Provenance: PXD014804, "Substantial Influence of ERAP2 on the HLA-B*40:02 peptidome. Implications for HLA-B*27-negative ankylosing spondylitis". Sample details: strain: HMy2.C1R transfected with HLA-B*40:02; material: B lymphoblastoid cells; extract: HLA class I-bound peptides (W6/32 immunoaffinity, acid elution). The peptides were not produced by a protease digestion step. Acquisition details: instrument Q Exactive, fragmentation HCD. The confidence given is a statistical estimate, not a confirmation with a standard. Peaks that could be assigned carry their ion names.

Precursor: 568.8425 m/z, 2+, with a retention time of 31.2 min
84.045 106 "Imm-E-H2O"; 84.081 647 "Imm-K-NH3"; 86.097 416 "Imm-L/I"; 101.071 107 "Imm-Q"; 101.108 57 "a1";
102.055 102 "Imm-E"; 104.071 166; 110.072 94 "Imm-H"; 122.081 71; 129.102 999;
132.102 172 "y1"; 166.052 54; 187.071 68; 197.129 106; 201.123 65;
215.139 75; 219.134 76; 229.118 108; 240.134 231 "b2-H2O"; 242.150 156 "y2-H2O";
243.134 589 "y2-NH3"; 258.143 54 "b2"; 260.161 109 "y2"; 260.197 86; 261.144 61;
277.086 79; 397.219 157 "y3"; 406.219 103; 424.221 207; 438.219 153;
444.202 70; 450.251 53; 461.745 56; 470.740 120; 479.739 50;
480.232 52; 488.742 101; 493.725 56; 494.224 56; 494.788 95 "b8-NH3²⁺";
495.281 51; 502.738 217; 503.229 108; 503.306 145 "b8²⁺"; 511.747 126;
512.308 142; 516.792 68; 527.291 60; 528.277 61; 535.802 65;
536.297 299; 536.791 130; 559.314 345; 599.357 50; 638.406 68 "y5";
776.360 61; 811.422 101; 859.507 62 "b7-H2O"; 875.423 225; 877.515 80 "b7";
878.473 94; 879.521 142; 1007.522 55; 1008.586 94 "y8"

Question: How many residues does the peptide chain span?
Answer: It contains 9 residues.

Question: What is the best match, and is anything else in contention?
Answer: KELQKIHQL
Match confidence: 99%

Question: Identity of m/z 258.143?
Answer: Ion b2 is the peak at m/z 258.143: the first 2 residues (KE), charge 1+.